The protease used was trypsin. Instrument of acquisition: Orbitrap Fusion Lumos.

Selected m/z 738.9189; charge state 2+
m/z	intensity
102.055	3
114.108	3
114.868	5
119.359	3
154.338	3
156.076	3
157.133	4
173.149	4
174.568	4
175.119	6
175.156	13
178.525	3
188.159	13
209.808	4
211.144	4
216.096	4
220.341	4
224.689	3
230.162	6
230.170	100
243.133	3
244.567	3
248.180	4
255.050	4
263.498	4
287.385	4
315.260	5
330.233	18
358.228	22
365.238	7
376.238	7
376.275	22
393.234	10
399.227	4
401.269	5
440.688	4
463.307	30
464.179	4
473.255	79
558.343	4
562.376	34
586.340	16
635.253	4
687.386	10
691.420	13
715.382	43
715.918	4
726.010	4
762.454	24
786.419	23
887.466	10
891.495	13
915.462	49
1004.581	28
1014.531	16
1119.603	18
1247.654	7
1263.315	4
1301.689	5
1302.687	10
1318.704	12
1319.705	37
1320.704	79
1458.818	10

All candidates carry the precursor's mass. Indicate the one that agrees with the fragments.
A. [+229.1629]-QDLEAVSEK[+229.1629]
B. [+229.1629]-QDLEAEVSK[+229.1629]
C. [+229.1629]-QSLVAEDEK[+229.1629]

B, i.e. [+229.1629]-QDLEAEVSK[+229.1629]. The matched b and y ions number 11 for A, 15 for B and 4 for C.

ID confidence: very high
Fragment annotation: {"whole tag": 230.170, "b2": 473.255, "b6": 915.462, "b4": 715.382, "y3": 562.376, "y2": 463.307, "y7": 1004.581, "y5": 762.454, "b5": 786.419, "b1": 358.228, "y1": 376.275, "y8": 1119.603, "a1": 330.233, "b3": 586.340, "b7": 1014.531, "y6": 891.495, "y4": 691.420, "a6": 887.466, "a4": 687.386, "a3": 558.343, "Imm-E": 102.055, "internal LE": 243.133}